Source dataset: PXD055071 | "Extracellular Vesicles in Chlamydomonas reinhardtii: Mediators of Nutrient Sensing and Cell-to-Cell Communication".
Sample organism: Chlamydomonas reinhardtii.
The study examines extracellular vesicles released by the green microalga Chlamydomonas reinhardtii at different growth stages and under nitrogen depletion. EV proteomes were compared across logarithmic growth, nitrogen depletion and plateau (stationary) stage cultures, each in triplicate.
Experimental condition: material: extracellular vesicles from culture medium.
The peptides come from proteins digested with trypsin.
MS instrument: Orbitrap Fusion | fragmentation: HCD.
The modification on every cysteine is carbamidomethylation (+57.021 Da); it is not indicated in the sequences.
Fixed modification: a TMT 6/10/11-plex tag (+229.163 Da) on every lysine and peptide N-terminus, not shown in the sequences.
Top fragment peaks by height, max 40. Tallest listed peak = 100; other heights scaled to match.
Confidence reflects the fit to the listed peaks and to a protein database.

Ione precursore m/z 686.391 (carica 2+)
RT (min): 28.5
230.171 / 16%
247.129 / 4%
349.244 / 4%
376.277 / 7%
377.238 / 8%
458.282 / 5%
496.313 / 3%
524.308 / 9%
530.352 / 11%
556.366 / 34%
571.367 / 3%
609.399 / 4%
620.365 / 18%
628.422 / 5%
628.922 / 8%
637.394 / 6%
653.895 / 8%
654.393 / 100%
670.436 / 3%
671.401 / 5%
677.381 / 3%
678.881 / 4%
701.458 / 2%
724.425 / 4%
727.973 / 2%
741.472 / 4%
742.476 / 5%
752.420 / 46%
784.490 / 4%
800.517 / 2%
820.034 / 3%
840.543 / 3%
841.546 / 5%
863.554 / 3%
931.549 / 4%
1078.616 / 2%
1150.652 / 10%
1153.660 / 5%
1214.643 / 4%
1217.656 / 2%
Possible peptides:
* FFIDPM[+15.9949]K [0.98]
PTMs: oxidation on M6; Elemental formula: C60[13C]8H104N10[15N]2O15S; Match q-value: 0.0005; From protein: H/ACA ribonucleoprotein complex subunit (CHLRE_13g567850v5, A0A2K3CZF8); Residues: 125-131; Neutral mass: 1370.767 Da
Peak annotations:
mz,ion
230.171,intact tag
349.244,a1
376.277,y1
377.238,b1
496.313,a2
524.308,b2
556.366,y3-CH4SO
609.399,a3
620.365,y3
637.394,b3
654.393,precursor-CH4SO²⁺
677.381,precursor-H2O²⁺
724.425,a4
752.420,b4
931.549,y6-CH4SO